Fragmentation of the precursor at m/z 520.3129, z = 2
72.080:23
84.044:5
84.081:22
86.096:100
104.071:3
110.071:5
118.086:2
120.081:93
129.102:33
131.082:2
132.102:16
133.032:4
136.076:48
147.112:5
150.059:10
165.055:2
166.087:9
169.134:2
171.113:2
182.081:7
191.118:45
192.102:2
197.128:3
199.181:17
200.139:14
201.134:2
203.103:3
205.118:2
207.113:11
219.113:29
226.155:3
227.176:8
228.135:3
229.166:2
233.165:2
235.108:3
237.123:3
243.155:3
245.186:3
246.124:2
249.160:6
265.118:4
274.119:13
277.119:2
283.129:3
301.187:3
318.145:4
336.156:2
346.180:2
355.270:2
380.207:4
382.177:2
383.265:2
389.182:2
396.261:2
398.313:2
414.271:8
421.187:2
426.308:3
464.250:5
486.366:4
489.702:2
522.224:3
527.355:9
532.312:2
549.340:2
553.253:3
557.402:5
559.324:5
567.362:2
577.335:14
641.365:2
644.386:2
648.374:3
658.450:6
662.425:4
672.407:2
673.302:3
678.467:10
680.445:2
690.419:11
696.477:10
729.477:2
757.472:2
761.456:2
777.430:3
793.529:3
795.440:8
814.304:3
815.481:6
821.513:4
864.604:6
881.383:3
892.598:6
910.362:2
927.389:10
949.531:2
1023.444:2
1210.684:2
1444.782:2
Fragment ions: 84.081 immonium K-NH3 | 86.096 immonium L/I | 120.081 immonium F | 132.102 y1 | 136.076 immonium Y | 191.118 a2 | 200.139 int(AK) | 207.113 int(AY-CO) | 219.113 b2 | 227.176 y2-H2O | 235.108 int(AY) | 237.123 int(YT-CO) | 245.186 y2 | 265.118 int(YT) | 301.187 int(TAK) | 318.145 int(AYT-H2O) | 336.156 int(AYT) | 355.270 int(KLI) | 382.177 b3 | 414.271 int(TAKL) | 426.308 int(AKLI) | 464.250 int(YTAK) | 486.366 y4 | 557.402 y5 | 658.450 y6 | 777.430 b7-H2O | 795.440 b7 | 821.513 y7
Top hit: FAYTAKLIL
ID confidence: favoured
Other contenders: FAYTAKLLL (outside chance)
The I/L forms fit the peaks equally well.
Precursor neutral mass: 1038.611 Da

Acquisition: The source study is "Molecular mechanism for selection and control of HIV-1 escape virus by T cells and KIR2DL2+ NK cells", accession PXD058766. Organisms in this study: Homo sapiens and Human immunodeficiency virus 1. Proteolytic digestion was not part of the sample preparation. Spectra were acquired on Q Exactive HF.